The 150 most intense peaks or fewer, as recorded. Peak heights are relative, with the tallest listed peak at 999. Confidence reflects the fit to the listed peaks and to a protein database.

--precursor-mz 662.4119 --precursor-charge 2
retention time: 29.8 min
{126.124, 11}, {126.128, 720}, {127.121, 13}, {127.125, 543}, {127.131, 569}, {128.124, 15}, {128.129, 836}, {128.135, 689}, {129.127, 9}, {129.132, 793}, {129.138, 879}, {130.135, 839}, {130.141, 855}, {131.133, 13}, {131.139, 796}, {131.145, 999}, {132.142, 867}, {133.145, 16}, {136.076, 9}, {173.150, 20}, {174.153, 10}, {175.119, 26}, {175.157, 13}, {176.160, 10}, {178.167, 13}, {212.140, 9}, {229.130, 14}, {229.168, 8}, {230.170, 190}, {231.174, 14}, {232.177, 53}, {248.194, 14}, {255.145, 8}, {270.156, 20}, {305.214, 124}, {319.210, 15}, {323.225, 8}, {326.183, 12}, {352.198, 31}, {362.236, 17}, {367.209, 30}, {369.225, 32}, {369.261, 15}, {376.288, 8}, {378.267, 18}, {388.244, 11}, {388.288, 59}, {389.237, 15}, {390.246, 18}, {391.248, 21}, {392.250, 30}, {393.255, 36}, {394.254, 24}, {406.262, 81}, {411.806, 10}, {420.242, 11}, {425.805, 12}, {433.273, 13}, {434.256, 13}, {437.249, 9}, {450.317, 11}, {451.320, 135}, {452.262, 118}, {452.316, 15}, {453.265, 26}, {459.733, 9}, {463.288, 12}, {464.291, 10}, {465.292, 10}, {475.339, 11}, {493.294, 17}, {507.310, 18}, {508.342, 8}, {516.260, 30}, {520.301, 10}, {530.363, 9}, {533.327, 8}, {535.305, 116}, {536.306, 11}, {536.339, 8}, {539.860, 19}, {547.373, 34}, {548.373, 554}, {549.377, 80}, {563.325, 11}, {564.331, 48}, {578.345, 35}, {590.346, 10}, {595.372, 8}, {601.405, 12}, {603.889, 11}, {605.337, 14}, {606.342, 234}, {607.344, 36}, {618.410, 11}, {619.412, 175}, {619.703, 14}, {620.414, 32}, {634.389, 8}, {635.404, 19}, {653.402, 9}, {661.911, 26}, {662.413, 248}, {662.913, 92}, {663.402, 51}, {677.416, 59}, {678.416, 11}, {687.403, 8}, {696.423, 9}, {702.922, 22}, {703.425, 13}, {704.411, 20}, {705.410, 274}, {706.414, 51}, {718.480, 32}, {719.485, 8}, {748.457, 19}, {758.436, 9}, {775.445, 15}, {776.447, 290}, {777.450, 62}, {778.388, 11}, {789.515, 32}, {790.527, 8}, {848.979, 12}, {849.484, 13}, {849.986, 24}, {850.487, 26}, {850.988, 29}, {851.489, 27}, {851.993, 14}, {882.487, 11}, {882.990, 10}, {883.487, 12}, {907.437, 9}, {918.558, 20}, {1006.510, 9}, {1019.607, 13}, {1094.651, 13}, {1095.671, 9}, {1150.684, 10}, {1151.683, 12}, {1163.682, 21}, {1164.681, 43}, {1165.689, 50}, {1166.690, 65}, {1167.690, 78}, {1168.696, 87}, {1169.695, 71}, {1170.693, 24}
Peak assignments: {"126.124": "reporter", "126.128": "reporter", "127.121": "reporter", "127.125": "reporter", "127.131": "reporter", "128.124": "reporter", "128.129": "reporter", "128.135": "reporter", "129.127": "reporter", "129.132": "reporter", "129.138": "reporter", "130.135": "reporter", "130.141": "reporter", "131.133": "reporter", "131.139": "reporter", "131.145": "reporter", "132.142": "reporter", "133.145": "reporter", "305.214": "whole tag", "378.267": "a1", "406.262": "b1", "451.320": "y1", "507.310": "a2", "530.363": "y2-H2O", "535.305": "b2", "536.306": "b2 isotope", "548.373": "y2", "549.377": "y2 isotope", "578.345": "a3", "606.342": "b3", "607.344": "b3 isotope", "619.412": "y3", "620.414": "y3 isotope", "653.402": "parent-H2O++", "662.413": "parent++", "662.913": "parent++ isotope", "677.416": "a4", "678.416": "a4 isotope", "687.403": "b4-H2O", "705.410": "b4", "706.414": "b4 isotope", "718.480": "y4", "719.485": "y4 isotope", "748.457": "a5", "758.436": "b5-H2O", "776.447": "b5", "777.450": "b5 isotope", "789.515": "y5", "918.558": "y6"}
Top hit: [TMTpro]-TEAVAPK[TMTpro]
Chance of being right: 99%
Competing matches: none found
Mods: a TMTpro tag on the N-terminus and a TMTpro tag on K7 | Formula: C47[13C]14H104N10[15N]4O17 | Monoisotopic mass: 1322.8055 Da | Precursor mass error: +2.8 ppm | Backbone bonds with an ion: 6 of 6 | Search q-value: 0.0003 | Species: Arabidopsis thaliana | Neutral mass: 1322.809 Da | Order not shown by the fragments: none

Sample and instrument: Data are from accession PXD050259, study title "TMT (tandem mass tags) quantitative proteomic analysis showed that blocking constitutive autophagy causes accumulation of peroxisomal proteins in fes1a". Sample origin: Arabidopsis thaliana. The proteins had been digested by trypsin. MS instrument: Q Exactive HF | fragmentation: HCD.